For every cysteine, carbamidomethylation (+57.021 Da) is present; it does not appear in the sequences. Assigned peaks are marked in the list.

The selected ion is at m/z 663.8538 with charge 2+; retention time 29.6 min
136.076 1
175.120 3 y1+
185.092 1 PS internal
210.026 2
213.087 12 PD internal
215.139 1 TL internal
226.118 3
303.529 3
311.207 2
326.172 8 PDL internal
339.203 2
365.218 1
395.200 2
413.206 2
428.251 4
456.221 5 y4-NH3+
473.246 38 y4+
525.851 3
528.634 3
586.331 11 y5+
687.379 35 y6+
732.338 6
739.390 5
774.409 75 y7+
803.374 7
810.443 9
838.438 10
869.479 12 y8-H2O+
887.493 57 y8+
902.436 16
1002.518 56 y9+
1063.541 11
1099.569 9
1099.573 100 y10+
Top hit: AGVPDLSTLPSNR (prob. 99%)
Formula: C56H95N17O20; Explained intensity: 81%; Cleavages seen: 8 of 12

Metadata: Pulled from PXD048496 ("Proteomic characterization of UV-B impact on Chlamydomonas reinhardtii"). The biological material was derived from Chlamydomonas reinhardtii. Recorded for this sample: material: cells, membrane-enriched pellet; treatment: control (UV-B blocked); time: 16 h; medium: High Salt Medium. Enzymatic digestion was performed using trypsin. MS used: Q Exactive HF.